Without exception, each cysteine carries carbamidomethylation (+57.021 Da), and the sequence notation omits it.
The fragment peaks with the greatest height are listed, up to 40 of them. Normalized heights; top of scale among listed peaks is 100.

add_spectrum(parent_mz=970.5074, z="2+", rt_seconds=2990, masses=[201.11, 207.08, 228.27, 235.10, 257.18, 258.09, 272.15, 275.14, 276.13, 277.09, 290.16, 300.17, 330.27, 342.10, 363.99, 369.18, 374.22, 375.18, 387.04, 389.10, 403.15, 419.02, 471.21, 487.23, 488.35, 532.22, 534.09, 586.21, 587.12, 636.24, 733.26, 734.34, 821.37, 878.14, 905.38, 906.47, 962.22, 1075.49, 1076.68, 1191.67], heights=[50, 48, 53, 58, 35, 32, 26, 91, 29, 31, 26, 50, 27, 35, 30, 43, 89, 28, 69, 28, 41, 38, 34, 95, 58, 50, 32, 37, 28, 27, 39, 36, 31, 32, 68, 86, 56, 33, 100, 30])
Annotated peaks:
275.14	y2
374.22	y3
487.23	y4
586.21	y5
733.26	y6
905.38	y8
1075.49	y10
300.17	b3
387.04	b4
534.09	b5
272.15	a3
375.18	y3 iso1
Shortlist:
- GEISFESDGIGDFVIVKK - very strong, 99%
Modified residues: none; Molecular formula: C88H138N20O29; Calculated monoisotopic mass: 1938.9939 Da; Precursor mass error: +3.3 ppm; Share of listed intensity explained: 36%; Cleavages seen: 10 of 17; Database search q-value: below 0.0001

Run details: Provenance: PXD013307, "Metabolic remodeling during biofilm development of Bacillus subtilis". Sample from Bacillus subtilis subsp. subtilis NCIB 3610 = ATCC 6051 = DSM 10. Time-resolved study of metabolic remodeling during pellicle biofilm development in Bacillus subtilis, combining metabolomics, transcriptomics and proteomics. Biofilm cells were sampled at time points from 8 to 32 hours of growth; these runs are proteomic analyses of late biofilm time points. Recorded for this sample: strain: NCIB 3610; material: pellicle biofilm cells; time: 32 h. The protease here was trypsin. The experiment used HCD for fragmentation. Fragment tolerance: 0.5 m/z.